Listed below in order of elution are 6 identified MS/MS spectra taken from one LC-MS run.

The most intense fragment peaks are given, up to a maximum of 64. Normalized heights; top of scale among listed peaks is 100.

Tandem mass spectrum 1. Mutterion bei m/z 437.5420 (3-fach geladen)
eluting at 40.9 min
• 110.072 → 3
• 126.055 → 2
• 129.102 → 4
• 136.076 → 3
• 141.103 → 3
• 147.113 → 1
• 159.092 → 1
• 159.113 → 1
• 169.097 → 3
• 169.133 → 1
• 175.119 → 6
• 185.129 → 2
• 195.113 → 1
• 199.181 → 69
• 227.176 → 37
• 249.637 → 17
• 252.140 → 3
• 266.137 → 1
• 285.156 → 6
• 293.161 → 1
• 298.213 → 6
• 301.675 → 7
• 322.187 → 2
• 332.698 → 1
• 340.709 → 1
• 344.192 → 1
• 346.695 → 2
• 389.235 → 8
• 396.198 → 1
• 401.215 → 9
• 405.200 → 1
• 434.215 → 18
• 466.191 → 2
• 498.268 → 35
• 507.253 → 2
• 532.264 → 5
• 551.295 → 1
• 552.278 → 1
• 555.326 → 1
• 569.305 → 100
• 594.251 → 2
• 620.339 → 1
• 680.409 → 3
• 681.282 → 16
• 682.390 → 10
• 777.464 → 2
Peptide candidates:
- YRNPVSQC(+57.02)MR, probability 90%
Assigned peaks:
• 110.072 → 3 = unassigned
• 126.055 → 2 = unassigned
• 129.102 → 4 = unassigned
• 136.076 → 3 = immonium Y
• 141.103 → 3 = unassigned
• 147.113 → 1 = unassigned
• 159.092 → 1 = unassigned
• 159.113 → 1 = unassigned
• 169.097 → 3 = unassigned
• 169.133 → 1 = unassigned
• 175.119 → 6 = y1
• 185.129 → 2 = unassigned
• 195.113 → 1 = unassigned
• 199.181 → 69 = unassigned
• 227.176 → 37 = unassigned
• 249.637 → 17 = unassigned
• 252.140 → 3 = unassigned
• 266.137 → 1 = b4^2
• 285.156 → 6 = unassigned
• 293.161 → 1 = unassigned
• 298.213 → 6 = unassigned
• 301.675 → 7 = unassigned
• 322.187 → 2 = unassigned
• 332.698 → 1 = unassigned
• 340.709 → 1 = unassigned
• 344.192 → 1 = unassigned
• 346.695 → 2 = unassigned
• 389.235 → 8 = unassigned
• 396.198 → 1 = unassigned
• 401.215 → 9 = unassigned
• 405.200 → 1 = unassigned
• 434.215 → 18 = b3
• 466.191 → 2 = y3
• 498.268 → 35 = unassigned
• 507.253 → 2 = unassigned
• 532.264 → 5 = unassigned
• 551.295 → 1 = unassigned
• 552.278 → 1 = unassigned
• 555.326 → 1 = unassigned
• 569.305 → 100 = unassigned
• 594.251 → 2 = y4
• 620.339 → 1 = unassigned
• 680.409 → 3 = unassigned
• 681.282 → 16 = y5
• 682.390 → 10 = unassigned
• 777.464 → 2 = unassigned

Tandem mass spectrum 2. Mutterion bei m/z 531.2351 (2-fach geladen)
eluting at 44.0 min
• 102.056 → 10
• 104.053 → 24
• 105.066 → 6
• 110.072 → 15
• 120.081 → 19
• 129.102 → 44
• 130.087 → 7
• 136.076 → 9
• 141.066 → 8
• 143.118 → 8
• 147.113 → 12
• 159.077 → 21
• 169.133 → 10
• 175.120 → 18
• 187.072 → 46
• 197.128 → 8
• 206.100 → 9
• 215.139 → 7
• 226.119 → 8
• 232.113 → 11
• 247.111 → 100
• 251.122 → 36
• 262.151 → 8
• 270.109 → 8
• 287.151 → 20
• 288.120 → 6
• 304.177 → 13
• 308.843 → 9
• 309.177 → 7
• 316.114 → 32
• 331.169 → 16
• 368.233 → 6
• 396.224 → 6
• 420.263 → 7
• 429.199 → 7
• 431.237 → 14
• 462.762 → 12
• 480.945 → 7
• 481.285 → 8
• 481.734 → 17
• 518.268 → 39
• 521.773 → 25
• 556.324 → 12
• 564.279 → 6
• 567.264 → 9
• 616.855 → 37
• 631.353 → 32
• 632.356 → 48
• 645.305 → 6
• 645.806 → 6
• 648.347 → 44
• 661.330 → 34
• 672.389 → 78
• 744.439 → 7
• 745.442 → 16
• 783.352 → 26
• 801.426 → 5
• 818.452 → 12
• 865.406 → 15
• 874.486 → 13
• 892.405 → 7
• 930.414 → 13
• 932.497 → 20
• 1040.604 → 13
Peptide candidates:
- MFSEEYQK, probability 90%
Assigned peaks:
• 102.056 → 10 = immonium E
• 104.053 → 24 = immonium M
• 105.066 → 6 = unassigned
• 110.072 → 15 = unassigned
• 120.081 → 19 = immonium F
• 129.102 → 44 = y1-18
• 130.087 → 7 = y1-17
• 136.076 → 9 = immonium Y
• 141.066 → 8 = unassigned
• 143.118 → 8 = unassigned
• 147.113 → 12 = y1
• 159.077 → 21 = unassigned
• 169.133 → 10 = unassigned
• 175.120 → 18 = unassigned
• 187.072 → 46 = unassigned
• 197.128 → 8 = unassigned
• 206.100 → 9 = unassigned
• 215.139 → 7 = unassigned
• 226.119 → 8 = unassigned
• 232.113 → 11 = unassigned
• 247.111 → 100 = unassigned
• 251.122 → 36 = a2
• 262.151 → 8 = unassigned
• 270.109 → 8 = unassigned
• 287.151 → 20 = unassigned
• 288.120 → 6 = unassigned
• 304.177 → 13 = unassigned
• 308.843 → 9 = unassigned
• 309.177 → 7 = unassigned
• 316.114 → 32 = unassigned
• 331.169 → 16 = unassigned
• 368.233 → 6 = unassigned
• 396.224 → 6 = unassigned
• 420.263 → 7 = unassigned
• 429.199 → 7 = unassigned
• 431.237 → 14 = unassigned
• 462.762 → 12 = unassigned
• 480.945 → 7 = unassigned
• 481.285 → 8 = unassigned
• 481.734 → 17 = unassigned
• 518.268 → 39 = unassigned
• 521.773 → 25 = unassigned
• 556.324 → 12 = unassigned
• 564.279 → 6 = unassigned
• 567.264 → 9 = unassigned
• 616.855 → 37 = unassigned
• 631.353 → 32 = unassigned
• 632.356 → 48 = unassigned
• 645.305 → 6 = unassigned
• 645.806 → 6 = unassigned
• 648.347 → 44 = unassigned
• 661.330 → 34 = unassigned
• 672.389 → 78 = unassigned
• 744.439 → 7 = unassigned
• 745.442 → 16 = unassigned
• 783.352 → 26 = y6
• 801.426 → 5 = unassigned
• 818.452 → 12 = unassigned
• 865.406 → 15 = unassigned
• 874.486 → 13 = unassigned
• 892.405 → 7 = unassigned
• 930.414 → 13 = y7
• 932.497 → 20 = unassigned
• 1040.604 → 13 = unassigned

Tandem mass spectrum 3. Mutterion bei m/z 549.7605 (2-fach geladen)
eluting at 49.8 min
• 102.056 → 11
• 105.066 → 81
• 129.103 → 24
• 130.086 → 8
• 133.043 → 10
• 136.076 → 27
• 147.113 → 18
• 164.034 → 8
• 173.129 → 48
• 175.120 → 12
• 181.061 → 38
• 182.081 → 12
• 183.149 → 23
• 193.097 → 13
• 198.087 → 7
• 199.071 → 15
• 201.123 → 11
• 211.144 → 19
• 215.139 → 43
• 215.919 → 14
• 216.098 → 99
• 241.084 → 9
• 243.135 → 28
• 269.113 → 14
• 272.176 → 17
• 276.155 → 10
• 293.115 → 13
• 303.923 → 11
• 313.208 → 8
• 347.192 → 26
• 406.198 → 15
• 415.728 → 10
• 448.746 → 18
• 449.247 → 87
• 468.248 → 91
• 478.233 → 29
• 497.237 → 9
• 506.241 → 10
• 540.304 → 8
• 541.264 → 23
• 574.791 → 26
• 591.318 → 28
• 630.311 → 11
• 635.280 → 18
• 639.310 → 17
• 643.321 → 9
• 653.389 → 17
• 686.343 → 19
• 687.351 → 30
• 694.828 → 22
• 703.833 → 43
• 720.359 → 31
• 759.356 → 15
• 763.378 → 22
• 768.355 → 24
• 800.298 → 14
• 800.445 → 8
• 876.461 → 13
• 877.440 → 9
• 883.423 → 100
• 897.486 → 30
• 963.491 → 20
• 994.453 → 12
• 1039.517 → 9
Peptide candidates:
- SQYEIMAEK, probability 99%
Assigned peaks:
• 102.056 → 11 = immonium E
• 105.066 → 81 = unassigned
• 129.103 → 24 = y1-18
• 130.086 → 8 = y1-17
• 133.043 → 10 = unassigned
• 136.076 → 27 = immonium Y
• 147.113 → 18 = y1
• 164.034 → 8 = unassigned
• 173.129 → 48 = unassigned
• 175.120 → 12 = unassigned
• 181.061 → 38 = unassigned
• 182.081 → 12 = unassigned
• 183.149 → 23 = unassigned
• 193.097 → 13 = unassigned
• 198.087 → 7 = b2-18
• 199.071 → 15 = b2-17
• 201.123 → 11 = unassigned
• 211.144 → 19 = unassigned
• 215.139 → 43 = unassigned
• 215.919 → 14 = unassigned
• 216.098 → 99 = b2
• 241.084 → 9 = unassigned
• 243.135 → 28 = unassigned
• 269.113 → 14 = unassigned
• 272.176 → 17 = unassigned
• 276.155 → 10 = y2
• 293.115 → 13 = unassigned
• 303.923 → 11 = unassigned
• 313.208 → 8 = unassigned
• 347.192 → 26 = y3
• 406.198 → 15 = internal-YEI
• 415.728 → 10 = unassigned
• 448.746 → 18 = unassigned
• 449.247 → 87 = unassigned
• 468.248 → 91 = unassigned
• 478.233 → 29 = y4
• 497.237 → 9 = y8-18^2
• 506.241 → 10 = y8^2
• 540.304 → 8 = unassigned
• 541.264 → 23 = unassigned
• 574.791 → 26 = unassigned
• 591.318 → 28 = y5
• 630.311 → 11 = unassigned
• 635.280 → 18 = unassigned
• 639.310 → 17 = unassigned
• 643.321 → 9 = unassigned
• 653.389 → 17 = unassigned
• 686.343 → 19 = unassigned
• 687.351 → 30 = unassigned
• 694.828 → 22 = unassigned
• 703.833 → 43 = unassigned
• 720.359 → 31 = y6
• 759.356 → 15 = unassigned
• 763.378 → 22 = unassigned
• 768.355 → 24 = unassigned
• 800.298 → 14 = unassigned
• 800.445 → 8 = unassigned
• 876.461 → 13 = unassigned
• 877.440 → 9 = unassigned
• 883.423 → 100 = y7
• 897.486 → 30 = unassigned
• 963.491 → 20 = unassigned
• 994.453 → 12 = y8-17
• 1039.517 → 9 = unassigned
Probable co-eluting peptide: LEEEGQSLKEEMAR, 3+, precursor 550.27. Ions: y1 175.120, b2 243.135, y5 635.280, y6 763.378, y7 876.461, y8 963.491

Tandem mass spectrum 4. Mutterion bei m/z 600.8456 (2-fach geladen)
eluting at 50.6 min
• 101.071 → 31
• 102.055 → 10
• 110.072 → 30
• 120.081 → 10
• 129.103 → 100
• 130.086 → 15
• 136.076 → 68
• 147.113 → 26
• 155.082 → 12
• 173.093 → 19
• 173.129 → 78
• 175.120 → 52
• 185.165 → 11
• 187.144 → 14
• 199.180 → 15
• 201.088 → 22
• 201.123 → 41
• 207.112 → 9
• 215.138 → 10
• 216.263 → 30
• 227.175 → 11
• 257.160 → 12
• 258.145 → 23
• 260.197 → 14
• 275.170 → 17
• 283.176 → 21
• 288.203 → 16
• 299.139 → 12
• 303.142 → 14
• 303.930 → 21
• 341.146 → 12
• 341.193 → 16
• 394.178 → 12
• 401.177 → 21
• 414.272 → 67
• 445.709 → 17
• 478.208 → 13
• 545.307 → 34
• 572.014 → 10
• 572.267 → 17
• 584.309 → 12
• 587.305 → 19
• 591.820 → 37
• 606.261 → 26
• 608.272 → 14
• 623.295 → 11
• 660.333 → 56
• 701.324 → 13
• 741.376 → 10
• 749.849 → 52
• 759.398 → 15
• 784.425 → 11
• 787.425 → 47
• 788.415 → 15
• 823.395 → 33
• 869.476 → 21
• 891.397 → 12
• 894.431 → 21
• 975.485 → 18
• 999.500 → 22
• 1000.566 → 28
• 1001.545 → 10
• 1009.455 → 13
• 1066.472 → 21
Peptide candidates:
- TVTLKEDPGKI, probability 90%
Assigned peaks:
• 101.071 → 31 = unassigned
• 102.055 → 10 = immonium E
• 110.072 → 30 = unassigned
• 120.081 → 10 = unassigned
• 129.103 → 100 = unassigned
• 130.086 → 15 = unassigned
• 136.076 → 68 = unassigned
• 147.113 → 26 = unassigned
• 155.082 → 12 = unassigned
• 173.093 → 19 = unassigned
• 173.129 → 78 = a2
• 175.120 → 52 = unassigned
• 185.165 → 11 = unassigned
• 187.144 → 14 = unassigned
• 199.180 → 15 = unassigned
• 201.088 → 22 = unassigned
• 201.123 → 41 = b2
• 207.112 → 9 = unassigned
• 215.138 → 10 = unassigned
• 216.263 → 30 = unassigned
• 227.175 → 11 = unassigned
• 257.160 → 12 = unassigned
• 258.145 → 23 = unassigned
• 260.197 → 14 = y2
• 275.170 → 17 = unassigned
• 283.176 → 21 = unassigned
• 288.203 → 16 = unassigned
• 299.139 → 12 = unassigned
• 303.142 → 14 = unassigned
• 303.930 → 21 = unassigned
• 341.146 → 12 = unassigned
• 341.193 → 16 = unassigned
• 394.178 → 12 = unassigned
• 401.177 → 21 = unassigned
• 414.272 → 67 = y4
• 445.709 → 17 = unassigned
• 478.208 → 13 = unassigned
• 545.307 → 34 = unassigned
• 572.014 → 10 = unassigned
• 572.267 → 17 = unassigned
• 584.309 → 12 = unassigned
• 587.305 → 19 = unassigned
• 591.820 → 37 = unassigned
• 606.261 → 26 = unassigned
• 608.272 → 14 = unassigned
• 623.295 → 11 = unassigned
• 660.333 → 56 = unassigned
• 701.324 → 13 = unassigned
• 741.376 → 10 = unassigned
• 749.849 → 52 = unassigned
• 759.398 → 15 = unassigned
• 784.425 → 11 = unassigned
• 787.425 → 47 = b7
• 788.415 → 15 = unassigned
• 823.395 → 33 = unassigned
• 869.476 → 21 = unassigned
• 891.397 → 12 = unassigned
• 894.431 → 21 = unassigned
• 975.485 → 18 = unassigned
• 999.500 → 22 = unassigned
• 1000.566 → 28 = y9
• 1001.545 → 10 = unassigned
• 1009.455 → 13 = unassigned
• 1066.472 → 21 = unassigned
Probable co-eluting peptide: QASHAQLGDAYDQEIR, 3+, precursor 601.29. Ions: y1 175.120, y2 288.203, y4 545.307, y5 660.333, y6 823.395, y7 894.431, y8 1009.455

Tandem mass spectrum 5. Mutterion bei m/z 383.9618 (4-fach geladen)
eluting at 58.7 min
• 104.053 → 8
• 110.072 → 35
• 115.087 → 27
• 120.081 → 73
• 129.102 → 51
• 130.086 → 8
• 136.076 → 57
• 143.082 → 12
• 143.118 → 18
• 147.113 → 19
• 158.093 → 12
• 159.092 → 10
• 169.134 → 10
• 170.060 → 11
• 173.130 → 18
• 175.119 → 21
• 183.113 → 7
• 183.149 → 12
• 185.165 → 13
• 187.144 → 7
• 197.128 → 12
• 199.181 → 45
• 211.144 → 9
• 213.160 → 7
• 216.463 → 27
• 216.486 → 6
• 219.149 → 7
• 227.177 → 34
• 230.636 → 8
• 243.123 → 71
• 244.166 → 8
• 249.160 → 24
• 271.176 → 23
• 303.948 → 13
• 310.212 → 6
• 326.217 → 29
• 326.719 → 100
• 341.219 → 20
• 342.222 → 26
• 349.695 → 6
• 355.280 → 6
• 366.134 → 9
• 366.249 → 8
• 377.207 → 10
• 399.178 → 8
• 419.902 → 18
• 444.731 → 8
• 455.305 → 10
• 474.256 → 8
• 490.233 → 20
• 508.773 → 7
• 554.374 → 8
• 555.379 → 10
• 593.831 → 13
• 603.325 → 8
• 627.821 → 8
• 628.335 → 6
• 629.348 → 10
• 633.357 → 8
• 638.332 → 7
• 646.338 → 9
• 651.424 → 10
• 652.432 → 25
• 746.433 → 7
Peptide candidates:
- AAVFNHFISDGVKK, probability 90%
Assigned peaks:
• 104.053 → 8 = unassigned
• 110.072 → 35 = immonium H
• 115.087 → 27 = a2
• 120.081 → 73 = immonium F
• 129.102 → 51 = y1-18
• 130.086 → 8 = y1-17
• 136.076 → 57 = unassigned
• 143.082 → 12 = b2
• 143.118 → 18 = unassigned
• 147.113 → 19 = y1
• 158.093 → 12 = unassigned
• 159.092 → 10 = unassigned
• 169.134 → 10 = unassigned
• 170.060 → 11 = unassigned
• 173.130 → 18 = unassigned
• 175.119 → 21 = unassigned
• 183.113 → 7 = unassigned
• 183.149 → 12 = unassigned
• 185.165 → 13 = unassigned
• 187.144 → 7 = unassigned
• 197.128 → 12 = unassigned
• 199.181 → 45 = unassigned
• 211.144 → 9 = unassigned
• 213.160 → 7 = unassigned
• 216.463 → 27 = unassigned
• 216.486 → 6 = unassigned
• 219.149 → 7 = unassigned
• 227.177 → 34 = unassigned
• 230.636 → 8 = unassigned
• 243.123 → 71 = unassigned
• 244.166 → 8 = unassigned
• 249.160 → 24 = unassigned
• 271.176 → 23 = unassigned
• 303.948 → 13 = unassigned
• 310.212 → 6 = unassigned
• 326.217 → 29 = unassigned
• 326.719 → 100 = unassigned
• 341.219 → 20 = unassigned
• 342.222 → 26 = unassigned
• 349.695 → 6 = unassigned
• 355.280 → 6 = unassigned
• 366.134 → 9 = unassigned
• 366.249 → 8 = unassigned
• 377.207 → 10 = unassigned
• 399.178 → 8 = unassigned
• 419.902 → 18 = unassigned
• 444.731 → 8 = unassigned
• 455.305 → 10 = unassigned
• 474.256 → 8 = unassigned
• 490.233 → 20 = unassigned
• 508.773 → 7 = unassigned
• 554.374 → 8 = unassigned
• 555.379 → 10 = unassigned
• 593.831 → 13 = unassigned
• 603.325 → 8 = unassigned
• 627.821 → 8 = unassigned
• 628.335 → 6 = unassigned
• 629.348 → 10 = unassigned
• 633.357 → 8 = y6
• 638.332 → 7 = unassigned
• 646.338 → 9 = y11^2
• 651.424 → 10 = unassigned
• 652.432 → 25 = unassigned
• 746.433 → 7 = y7

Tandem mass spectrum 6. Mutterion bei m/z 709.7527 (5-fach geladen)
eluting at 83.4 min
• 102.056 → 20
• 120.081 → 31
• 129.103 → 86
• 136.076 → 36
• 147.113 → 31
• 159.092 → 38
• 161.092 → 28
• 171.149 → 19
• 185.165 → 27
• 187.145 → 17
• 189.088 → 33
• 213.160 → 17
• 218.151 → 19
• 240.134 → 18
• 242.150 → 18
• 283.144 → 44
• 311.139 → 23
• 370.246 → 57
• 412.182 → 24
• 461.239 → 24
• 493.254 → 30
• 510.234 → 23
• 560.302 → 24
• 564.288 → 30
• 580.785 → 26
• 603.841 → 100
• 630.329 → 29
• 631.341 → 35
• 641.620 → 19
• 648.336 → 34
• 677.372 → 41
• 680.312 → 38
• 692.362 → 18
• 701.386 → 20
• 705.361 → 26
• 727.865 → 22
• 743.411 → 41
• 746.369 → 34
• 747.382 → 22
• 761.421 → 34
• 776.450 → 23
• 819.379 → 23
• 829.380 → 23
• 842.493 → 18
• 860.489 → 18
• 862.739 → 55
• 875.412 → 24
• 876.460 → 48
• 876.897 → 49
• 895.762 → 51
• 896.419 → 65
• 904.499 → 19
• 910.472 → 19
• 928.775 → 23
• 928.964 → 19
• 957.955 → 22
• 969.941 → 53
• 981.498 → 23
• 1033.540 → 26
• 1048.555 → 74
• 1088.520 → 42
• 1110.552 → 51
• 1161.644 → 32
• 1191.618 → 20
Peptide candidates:
- ENKYLIVVTDGHPLEGYKEPC(+57.02)GGLEDAVNEAK, probability 90%
Assigned peaks:
• 102.056 → 20 = a1
• 120.081 → 31 = unassigned
• 129.103 → 86 = y1-18
• 136.076 → 36 = immonium Y
• 147.113 → 31 = y1
• 159.092 → 38 = unassigned
• 161.092 → 28 = unassigned
• 171.149 → 19 = unassigned
• 185.165 → 27 = unassigned
• 187.145 → 17 = unassigned
• 189.088 → 33 = unassigned
• 213.160 → 17 = unassigned
• 218.151 → 19 = y2
• 240.134 → 18 = unassigned
• 242.150 → 18 = unassigned
• 283.144 → 44 = unassigned
• 311.139 → 23 = unassigned
• 370.246 → 57 = unassigned
• 412.182 → 24 = unassigned
• 461.239 → 24 = y4
• 493.254 → 30 = unassigned
• 510.234 → 23 = unassigned
• 560.302 → 24 = y5
• 564.288 → 30 = unassigned
• 580.785 → 26 = unassigned
• 603.841 → 100 = unassigned
• 630.329 → 29 = b5-18
• 631.341 → 35 = y6
• 641.620 → 19 = unassigned
• 648.336 → 34 = b5
• 677.372 → 41 = unassigned
• 680.312 → 38 = y13^2
• 692.362 → 18 = unassigned
• 701.386 → 20 = unassigned
• 705.361 → 26 = unassigned
• 727.865 → 22 = unassigned
• 743.411 → 41 = b6-18
• 746.369 → 34 = y7
• 747.382 → 22 = unassigned
• 761.421 → 34 = b6
• 776.450 → 23 = unassigned
• 819.379 → 23 = unassigned
• 829.380 → 23 = unassigned
• 842.493 → 18 = unassigned
• 860.489 → 18 = b7
• 862.739 → 55 = y24^3
• 875.412 → 24 = y8
• 876.460 → 48 = unassigned
• 876.897 → 49 = unassigned
• 895.762 → 51 = y25^3
• 896.419 → 65 = unassigned
• 904.499 → 19 = unassigned
• 910.472 → 19 = unassigned
• 928.775 → 23 = y26^3
• 928.964 → 19 = unassigned
• 957.955 → 22 = unassigned
• 969.941 → 53 = unassigned
• 981.498 → 23 = unassigned
• 1033.540 → 26 = unassigned
• 1048.555 → 74 = unassigned
• 1088.520 → 42 = y20^2
• 1110.552 → 51 = unassigned
• 1161.644 → 32 = unassigned
• 1191.618 → 20 = unassigned

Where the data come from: Sample organism: Mus musculus. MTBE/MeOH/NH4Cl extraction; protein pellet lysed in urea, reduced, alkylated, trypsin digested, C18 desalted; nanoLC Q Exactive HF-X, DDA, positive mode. The sample: genotype: wild type; health: healthy. The proteins had been digested by trypsin. Mass spectrometer Q Exactive HF-X, fragmentation HCD.